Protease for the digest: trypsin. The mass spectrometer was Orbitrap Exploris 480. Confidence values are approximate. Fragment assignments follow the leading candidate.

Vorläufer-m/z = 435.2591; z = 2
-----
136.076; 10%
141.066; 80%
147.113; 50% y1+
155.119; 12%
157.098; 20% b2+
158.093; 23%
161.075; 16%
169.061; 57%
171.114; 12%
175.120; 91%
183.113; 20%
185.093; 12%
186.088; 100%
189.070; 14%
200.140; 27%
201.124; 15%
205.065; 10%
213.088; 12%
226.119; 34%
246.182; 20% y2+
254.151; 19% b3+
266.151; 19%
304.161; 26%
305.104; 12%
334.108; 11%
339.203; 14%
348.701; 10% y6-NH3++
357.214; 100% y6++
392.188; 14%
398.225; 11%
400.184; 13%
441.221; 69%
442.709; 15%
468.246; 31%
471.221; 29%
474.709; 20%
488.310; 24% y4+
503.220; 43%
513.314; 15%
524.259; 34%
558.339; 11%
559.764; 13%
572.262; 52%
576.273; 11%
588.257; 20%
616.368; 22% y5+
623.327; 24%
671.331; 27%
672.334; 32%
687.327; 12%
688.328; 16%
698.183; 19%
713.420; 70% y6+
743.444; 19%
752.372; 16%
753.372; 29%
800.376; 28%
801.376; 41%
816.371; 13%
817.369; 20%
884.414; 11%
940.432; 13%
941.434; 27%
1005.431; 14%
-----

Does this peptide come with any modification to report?
No.

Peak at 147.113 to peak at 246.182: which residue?
The step is 99.069; valine (V) has residue mass 99.068 and matches it.

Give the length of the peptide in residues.
It contains 8 residues.

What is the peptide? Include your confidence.
#1 GVPQIEVK - 0.98

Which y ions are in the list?
y1, y2, y4, y5 and y6.

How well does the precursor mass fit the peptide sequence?
A theoretical m/z of 435.2582 puts the error at +2.1 ppm.